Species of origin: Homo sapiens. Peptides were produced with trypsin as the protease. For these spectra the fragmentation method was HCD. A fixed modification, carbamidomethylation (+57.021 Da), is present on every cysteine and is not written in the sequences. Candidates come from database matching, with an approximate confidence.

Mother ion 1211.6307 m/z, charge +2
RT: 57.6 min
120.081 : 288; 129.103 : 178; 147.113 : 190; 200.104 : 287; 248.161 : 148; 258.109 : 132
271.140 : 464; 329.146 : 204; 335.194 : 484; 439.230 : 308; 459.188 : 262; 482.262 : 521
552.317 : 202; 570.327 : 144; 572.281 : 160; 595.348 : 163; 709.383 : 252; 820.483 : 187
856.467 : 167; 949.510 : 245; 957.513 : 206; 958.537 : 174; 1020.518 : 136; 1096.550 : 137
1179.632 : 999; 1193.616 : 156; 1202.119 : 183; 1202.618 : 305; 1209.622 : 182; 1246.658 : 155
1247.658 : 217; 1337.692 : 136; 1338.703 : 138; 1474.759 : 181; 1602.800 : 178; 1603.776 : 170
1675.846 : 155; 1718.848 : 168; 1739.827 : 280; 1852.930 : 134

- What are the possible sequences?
  AQAISVLHEM(+15.99)IQQTFNLFSTK
Conf.: firm

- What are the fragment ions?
  120.081 is imm F; 129.103 is y1-18; 147.113 is y1; 200.104 is b2; 248.161 is y2; 271.140 is b3; 335.194 is y3; 482.262 is y4; 552.317 is b6-18; 570.327 is b6; 595.348 is y5; 709.383 is y6; 856.467 is y7; 949.510 is b9; 957.513 is y8; 1096.550 is b10; 1179.632 is prec-64^2; 1202.618 is prec-18^2; 1209.622 is b11; 1337.692 is b12; 1338.703 is b12+i; 1602.800 is y13; 1675.846 is y14-64; 1852.930 is y15

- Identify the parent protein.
  Interferon alpha-21 (IFNA21, P01568), residues 74 to 94 (other genes whose proteins hold it: 2).

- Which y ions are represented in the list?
  y1, y2, y3, y4, y5, y6, y7, y8, y13 and y15.

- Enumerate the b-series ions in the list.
  b2, b3, b6, b9, b10, b11 and b12.

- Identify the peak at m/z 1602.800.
  At m/z 1602.800 the ion is y13, which denotes the last 13 residues (EMIQQTFNLFSTK), charge 1+.